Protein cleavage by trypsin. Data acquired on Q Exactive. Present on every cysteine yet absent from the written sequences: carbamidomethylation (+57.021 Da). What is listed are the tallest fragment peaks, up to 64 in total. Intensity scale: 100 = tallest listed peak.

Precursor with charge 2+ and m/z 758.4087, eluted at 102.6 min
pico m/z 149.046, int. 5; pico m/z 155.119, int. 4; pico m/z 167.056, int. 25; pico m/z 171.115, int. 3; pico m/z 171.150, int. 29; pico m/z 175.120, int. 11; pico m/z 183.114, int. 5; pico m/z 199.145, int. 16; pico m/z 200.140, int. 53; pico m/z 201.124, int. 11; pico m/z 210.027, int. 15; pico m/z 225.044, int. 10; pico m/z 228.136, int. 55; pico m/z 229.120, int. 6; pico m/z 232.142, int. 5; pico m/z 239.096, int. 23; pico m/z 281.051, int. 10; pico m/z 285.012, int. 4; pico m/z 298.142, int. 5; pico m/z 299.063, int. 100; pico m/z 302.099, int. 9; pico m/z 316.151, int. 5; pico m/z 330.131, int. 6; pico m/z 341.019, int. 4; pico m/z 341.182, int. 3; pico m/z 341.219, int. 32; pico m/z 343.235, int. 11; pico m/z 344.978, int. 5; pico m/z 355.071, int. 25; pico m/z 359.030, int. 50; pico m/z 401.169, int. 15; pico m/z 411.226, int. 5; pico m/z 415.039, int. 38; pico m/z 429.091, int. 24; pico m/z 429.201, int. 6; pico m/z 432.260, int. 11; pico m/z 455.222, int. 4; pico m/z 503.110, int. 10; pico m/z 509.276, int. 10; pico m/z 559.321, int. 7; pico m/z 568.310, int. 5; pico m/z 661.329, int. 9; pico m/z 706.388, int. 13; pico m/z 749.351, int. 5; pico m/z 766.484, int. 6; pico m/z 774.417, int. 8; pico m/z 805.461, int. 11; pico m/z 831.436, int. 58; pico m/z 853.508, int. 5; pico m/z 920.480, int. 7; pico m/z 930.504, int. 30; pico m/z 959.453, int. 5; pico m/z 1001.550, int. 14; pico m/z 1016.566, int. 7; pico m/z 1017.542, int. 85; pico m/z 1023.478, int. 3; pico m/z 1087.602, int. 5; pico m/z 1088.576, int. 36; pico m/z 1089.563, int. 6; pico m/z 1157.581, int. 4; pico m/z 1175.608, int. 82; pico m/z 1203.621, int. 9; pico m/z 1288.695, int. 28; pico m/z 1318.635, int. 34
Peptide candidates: {"NLISSAVGLNDSLGR": 0.99}
PTMs: none
Chemical formula: C63H110N20O23
Monoisotopic mass: 1514.8053 Da
Matched intensity: 39%
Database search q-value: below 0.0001
Measured neutral mass: 1514.803 Da
Marked peaks:
pico m/z 149.046, int. 5 <unassigned>; pico m/z 155.119, int. 4 <unassigned>; pico m/z 167.056, int. 25 <unassigned>; pico m/z 171.115, int. 3 <unassigned>; pico m/z 171.150, int. 29 <unassigned>; pico m/z 175.120, int. 11 <y1>; pico m/z 183.114, int. 5 <unassigned>; pico m/z 199.145, int. 16 <unassigned>; pico m/z 200.140, int. 53 <a2>; pico m/z 201.124, int. 11 <unassigned>; pico m/z 210.027, int. 15 <unassigned>; pico m/z 225.044, int. 10 <unassigned>; pico m/z 228.136, int. 55 <b2>; pico m/z 229.120, int. 6 <unassigned>; pico m/z 232.142, int. 5 <y2>; pico m/z 239.096, int. 23 <unassigned>; pico m/z 281.051, int. 10 <unassigned>; pico m/z 285.012, int. 4 <unassigned>; pico m/z 298.142, int. 5 <int(DSL-18)>; pico m/z 299.063, int. 100 <unassigned>; pico m/z 302.099, int. 9 <unassigned>; pico m/z 316.151, int. 5 <int(DSL)>; pico m/z 330.131, int. 6 <unassigned>; pico m/z 341.019, int. 4 <unassigned>; pico m/z 341.182, int. 3 <unassigned>; pico m/z 341.219, int. 32 <b3>; pico m/z 343.235, int. 11 <unassigned>; pico m/z 344.978, int. 5 <unassigned>; pico m/z 355.071, int. 25 <unassigned>; pico m/z 359.030, int. 50 <unassigned>; pico m/z 401.169, int. 15 <unassigned>; pico m/z 411.226, int. 5 <b4-17>; pico m/z 415.039, int. 38 <unassigned>; pico m/z 429.091, int. 24 <unassigned>; pico m/z 429.201, int. 6 <unassigned>; pico m/z 432.260, int. 11 <y4>; pico m/z 455.222, int. 4 <unassigned>; pico m/z 503.110, int. 10 <unassigned>; pico m/z 509.276, int. 10 <unassigned>; pico m/z 559.321, int. 7 <unassigned>; pico m/z 568.310, int. 5 <b6-18>; pico m/z 661.329, int. 9 <y6>; pico m/z 706.388, int. 13 <unassigned>; pico m/z 749.351, int. 5 <unassigned>; pico m/z 766.484, int. 6 <unassigned>; pico m/z 774.417, int. 8 <y7>; pico m/z 805.461, int. 11 <unassigned>; pico m/z 831.436, int. 58 <y8>; pico m/z 853.508, int. 5 <unassigned>; pico m/z 920.480, int. 7 <unassigned>; pico m/z 930.504, int. 30 <y9>; pico m/z 959.453, int. 5 <unassigned>; pico m/z 1001.550, int. 14 <y10>; pico m/z 1016.566, int. 7 <unassigned>; pico m/z 1017.542, int. 85 <unassigned>; pico m/z 1023.478, int. 3 <unassigned>; pico m/z 1087.602, int. 5 <unassigned>; pico m/z 1088.576, int. 36 <y11>; pico m/z 1089.563, int. 6 <unassigned>; pico m/z 1157.581, int. 4 <unassigned>; pico m/z 1175.608, int. 82 <y12>; pico m/z 1203.621, int. 9 <unassigned>; pico m/z 1288.695, int. 28 <y13>; pico m/z 1318.635, int. 34 <unassigned>
Apparently also in the isolation window: VVDDAPDVFGVVER (2+), giving b2 199.145, b4 429.201, y5 559.321, y6 706.388, y7 805.461, y9 1017.542, y12 1318.635